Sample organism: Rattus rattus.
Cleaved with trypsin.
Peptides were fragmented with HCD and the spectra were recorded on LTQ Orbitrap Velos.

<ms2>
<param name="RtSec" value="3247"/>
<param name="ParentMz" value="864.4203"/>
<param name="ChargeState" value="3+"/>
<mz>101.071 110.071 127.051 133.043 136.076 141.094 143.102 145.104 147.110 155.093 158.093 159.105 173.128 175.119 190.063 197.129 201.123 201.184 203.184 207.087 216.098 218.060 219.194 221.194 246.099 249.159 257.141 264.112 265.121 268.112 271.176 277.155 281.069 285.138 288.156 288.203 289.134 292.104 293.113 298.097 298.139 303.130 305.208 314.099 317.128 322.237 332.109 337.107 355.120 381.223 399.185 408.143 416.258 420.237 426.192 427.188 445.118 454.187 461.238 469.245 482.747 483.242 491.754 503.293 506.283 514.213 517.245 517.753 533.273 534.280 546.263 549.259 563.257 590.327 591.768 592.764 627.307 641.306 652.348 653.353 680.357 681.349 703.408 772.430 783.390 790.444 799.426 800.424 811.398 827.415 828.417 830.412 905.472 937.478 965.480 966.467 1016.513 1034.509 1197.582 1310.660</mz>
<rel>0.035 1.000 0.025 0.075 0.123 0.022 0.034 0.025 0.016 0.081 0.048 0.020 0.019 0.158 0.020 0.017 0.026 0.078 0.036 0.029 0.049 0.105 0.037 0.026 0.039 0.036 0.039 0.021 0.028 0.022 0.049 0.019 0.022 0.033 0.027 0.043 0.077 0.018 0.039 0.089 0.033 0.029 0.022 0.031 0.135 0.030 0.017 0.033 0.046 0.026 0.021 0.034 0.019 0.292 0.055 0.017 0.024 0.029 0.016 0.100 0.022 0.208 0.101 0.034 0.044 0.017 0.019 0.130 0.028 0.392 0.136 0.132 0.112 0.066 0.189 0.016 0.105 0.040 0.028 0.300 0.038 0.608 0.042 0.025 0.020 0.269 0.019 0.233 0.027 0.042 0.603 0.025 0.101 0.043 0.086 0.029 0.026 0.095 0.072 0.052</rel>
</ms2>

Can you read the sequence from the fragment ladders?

The precursor ion at m/z 864.4203 carries charge 3+, so its neutral mass is 2590.239 Da.

The y series goes from the C-terminus, and its starting value is water plus a proton (19.018):
y1 175.119: +156.101 = R
y2 288.203: +113.084 = L/I
y3 416.258: +128.055 = Q
y4 503.293: +87.035 = S
y5 590.327: +87.034 = S
y6 703.408: +113.081 = L/I
y7 790.444: +87.036 = S
y8 905.472: +115.028 = D
y9 1034.509: +129.037 = E
y10 1197.582: +163.073 = Y
y11 1310.660: +113.078 = L/I
Last y ion to whole peptide (MH+): 1280.59 = an unresolved gap

b-ion ladder, read starting at the N-terminus, from a single proton (1.007):
b1 420.237: +419.230 = D with the terminal +304.21
b2 534.280: +114.043 = N
b3 681.349: +147.069 = F
b4 828.417: +147.068 = F
b5 965.480: +137.063 = H

Joining the ladders at b 965.480 and y 1310.660: 316.11 = a gap, perhaps C(+57.02) + R

Sequence with mass gaps: [iTRAQ8plex]-DNFFH{316.11}LYEDSLSSQLR. Leu and Ile weigh the same, so both are written L.

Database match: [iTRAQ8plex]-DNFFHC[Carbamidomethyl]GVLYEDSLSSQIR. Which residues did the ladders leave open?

C[Carbamidomethyl]GV weighs 316.121, for the gap of 316.11.
Peptide mass: 2590.243 Da (calculated).

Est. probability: 0.99
Fragment ions: 175.119 -> y1 +R; 288.203 -> y2 +I; 416.258 -> y3 +Q; 503.293 -> y4 +S; 590.327 -> y5 +S; 703.408 -> y6 +L; 790.444 -> y7 +S; 905.472 -> y8 +D; 1034.509 -> y9 +E; 517.753 -> y9²⁺; 1197.582 -> y10 +Y; 1310.660 -> y11 +L; 420.237 -> b1 +[iTRAQ8plex]-D; 534.280 -> b2 +N; 681.349 -> b3 +F; 828.417 -> b4 +F; 965.480 -> b5 +H; 483.242 -> b5²⁺; 563.257 -> b6²⁺ +C[Carbamidomethyl]; 591.768 -> b7²⁺ +G; 641.306 -> b8²⁺ +V; 158.093 -> y1-NH3; 271.176 -> y2-NH3; 772.430 -> y7-H2O; 1016.513 -> y9-H2O; 811.398 -> b4-NH3; 506.283 -> a2; 653.353 -> a3; 800.424 -> a4; 937.478 -> a5; 173.128 -> SL-CO internal; 190.063 -> C[Carbamidomethyl]G-CO internal; 201.123 -> SL internal; 216.098 -> SQ internal; 218.060 -> C[Carbamidomethyl]G internal; 249.159 -> LY-CO internal; 257.141 -> FH-CO internal; 265.121 -> YE-CO internal; 277.155 -> LY internal; 285.138 -> FH internal; 288.156 -> SLS internal; 293.113 -> YE internal; 298.097 -> HC[Carbamidomethyl] internal; 303.130 -> SSQ internal; 314.099 -> EDS-H2O internal; 317.128 -> C[Carbamidomethyl]GV internal; 332.109 -> EDS internal; 355.120 -> HC[Carbamidomethyl]G internal; 408.143 -> YED internal; 454.187 -> HC[Carbamidomethyl]GV internal; 101.071 -> immonium Q; 110.071 -> immonium H; 133.043 -> immonium C(cam); 136.076 -> immonium Y; 305.208 -> cleaved tag